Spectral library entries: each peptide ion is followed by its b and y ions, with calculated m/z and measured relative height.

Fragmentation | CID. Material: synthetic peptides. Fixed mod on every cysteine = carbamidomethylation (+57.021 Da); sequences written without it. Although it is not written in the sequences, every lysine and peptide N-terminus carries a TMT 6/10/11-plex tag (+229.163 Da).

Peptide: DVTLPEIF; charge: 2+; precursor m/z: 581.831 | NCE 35
279.170 55 y(2)
505.266 694 y(4)
545.313 28 b(3)
658.397 999 b(4)
884.493 721 b(6)
997.577 83 b(7)

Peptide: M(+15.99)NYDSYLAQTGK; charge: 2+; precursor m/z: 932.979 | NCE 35
376.276 80 y(1)
377.206 30 b(1)
433.297 160 y(2)
491.249 20 b(2)
534.345 210 y(3)
606.327 20 y(9)++
654.312 50 b(3)
662.403 170 y(4)
733.441 280 y(5)
744.880 10 y(11)++
769.339 410 b(4)
846.525 170 y(6)
856.371 40 b(5)
1009.588 100 y(7)
1019.434 70 b(6)
1096.620 999 y(8)
1132.518 120 b(7)
1203.555 100 b(8)
1211.647 150 y(9)
1331.614 80 b(9)
1374.710 60 y(10)
1432.662 50 b(10)
1488.753 100 y(11)
1489.683 70 b(11)

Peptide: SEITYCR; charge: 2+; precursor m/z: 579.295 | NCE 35
175.119 190 y(1)
300.134 50 y(4)++
317.202 220 b(1)
335.150 90 y(2)
446.245 839 b(2)
498.213 140 y(3)
559.329 579 b(3)
599.261 300 y(4)
660.377 999 b(4)
712.345 859 y(5)
823.440 949 b(5)
841.387 360 y(6)
983.471 549 b(6)

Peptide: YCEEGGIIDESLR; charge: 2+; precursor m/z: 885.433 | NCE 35
288.203 10 y(2)
375.235 200 y(3)
393.234 120 b(1)
451.751 10 y(8)++
480.261 10 y(9)++
504.278 889 y(4)
553.264 110 b(2)
619.305 100 y(5)
682.307 260 b(3)
732.389 70 y(6)
811.349 420 b(4)
845.473 110 y(7)
868.371 100 b(5)
902.494 80 y(8)
925.392 260 b(6)
959.516 440 y(9)
1038.476 380 b(7)
1088.558 290 y(10)
1151.560 240 b(8)
1217.601 100 y(11)
1266.587 999 b(9)
1377.631 240 y(12)
1395.630 230 b(10)
1482.662 60 b(11)
1595.746 70 b(12)

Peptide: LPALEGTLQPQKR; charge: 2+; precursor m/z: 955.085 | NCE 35
343.254 250 b(1)
440.307 20 b(2)
511.344 70 b(3)
532.377 20 y(2)
578.854 80 y(8)++
624.428 100 b(4)
643.375 20 y(9)++
699.917 30 y(10)++
735.435 20 y(11)++
753.471 210 b(5)
757.488 360 y(4)
783.962 999 y(12)++
810.492 60 b(6)
868.030 80 b(12)++
885.547 80 y(5)
911.540 70 b(7)
998.631 60 y(6)
1024.624 70 b(8)
1099.678 50 y(7)
1152.683 230 b(9)
1156.700 310 y(8)
1285.743 140 y(9)
1377.794 10 b(11)
1398.827 70 y(10)
1469.864 20 y(11)
1566.917 919 y(12)
1735.052 50 b(12)

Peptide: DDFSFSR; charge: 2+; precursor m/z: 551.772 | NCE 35
175.119 70 y(1)
248.629 20 y(4)++
262.151 20 y(2)
345.197 180 b(1)
409.219 20 y(3)
460.224 999 b(2)
496.251 50 y(4)
607.292 90 b(3)
643.320 999 y(5)
694.325 220 b(4)
758.347 230 y(6)
841.393 240 b(5)
928.425 190 b(6)

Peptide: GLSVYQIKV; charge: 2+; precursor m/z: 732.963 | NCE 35
287.192 120 b(1)
400.276 200 b(2)
475.344 450 y(2)
487.308 280 b(3)
586.376 350 b(4)
588.428 230 y(3)
589.871 40 y(8)++
674.424 999 b(8)++
716.487 200 y(4)
749.440 190 b(5)
877.498 380 b(6)
879.550 529 y(5)
978.619 170 y(6)
990.582 330 b(7)
1065.651 310 y(7)
1178.735 80 y(8)

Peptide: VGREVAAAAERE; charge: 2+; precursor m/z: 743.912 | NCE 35
304.162 130 y(2)
329.239 100 b(1)
386.260 60 b(2)
421.258 20 b(6)++
433.204 10 y(3)
456.777 40 b(7)++
492.295 100 b(8)++
504.241 30 y(4)
527.814 90 b(9)++
542.361 90 b(3)
551.286 10 y(10)++
575.278 40 y(5)
579.797 30 y(11)++
592.335 260 b(10)++
646.315 40 y(6)
670.386 999 b(11)++
671.404 270 b(4)
717.353 70 y(7)
770.472 40 b(5)
816.421 170 y(8)
841.509 40 b(6)
912.546 50 b(7)
945.464 110 y(9)
983.584 80 b(8)
1054.621 80 b(9)
1101.565 40 y(10)
1158.586 170 y(11)
1183.663 300 b(10)